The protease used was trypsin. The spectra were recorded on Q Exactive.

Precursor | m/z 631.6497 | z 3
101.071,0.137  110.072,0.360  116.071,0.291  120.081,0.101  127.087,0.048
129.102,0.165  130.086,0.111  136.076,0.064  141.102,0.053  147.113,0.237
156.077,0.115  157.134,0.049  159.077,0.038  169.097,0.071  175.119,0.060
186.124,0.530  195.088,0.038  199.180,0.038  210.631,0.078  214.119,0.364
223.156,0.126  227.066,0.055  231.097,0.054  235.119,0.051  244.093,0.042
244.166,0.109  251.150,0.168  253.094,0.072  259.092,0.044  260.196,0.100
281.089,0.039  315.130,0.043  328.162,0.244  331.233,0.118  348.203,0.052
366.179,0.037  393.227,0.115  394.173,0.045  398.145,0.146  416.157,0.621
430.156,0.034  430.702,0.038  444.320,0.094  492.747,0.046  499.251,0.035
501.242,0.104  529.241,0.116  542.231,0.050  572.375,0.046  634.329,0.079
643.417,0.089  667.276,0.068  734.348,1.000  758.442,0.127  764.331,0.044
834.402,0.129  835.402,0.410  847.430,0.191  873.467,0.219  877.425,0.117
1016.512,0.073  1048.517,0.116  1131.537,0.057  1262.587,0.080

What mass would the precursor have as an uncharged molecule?
Subtract 1.00728 from the m/z and multiply the result by 3: 1891.927 Da.

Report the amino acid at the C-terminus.
Lysine, written K.

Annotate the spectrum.
y1 +K (147.11) | y2 +L (260.20) | y3 +A (331.23) | y4 +L (444.32) | y5 +Q (572.38) | y6 +A (643.42) | y7 +D (758.44) | y8 +D (873.47) | y9 +E(+14.02) (1016.51) | y10 +D (1131.54) | b3 +LPH (348.20) | b6 +GTQ (634.33) | b8 +QD (877.43) | y1-18 (129.10) | y1-17 (130.09) | b8-17^2 (430.70) | int. DAQ (315.13) | int. DDAQ (430.16) | immonium Q (101.07) | immonium H (110.07)

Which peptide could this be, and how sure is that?
LPHGTQQDE(+14.02)DDAQLALK
ID confidence: probable

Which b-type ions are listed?
b3, b6 and b8.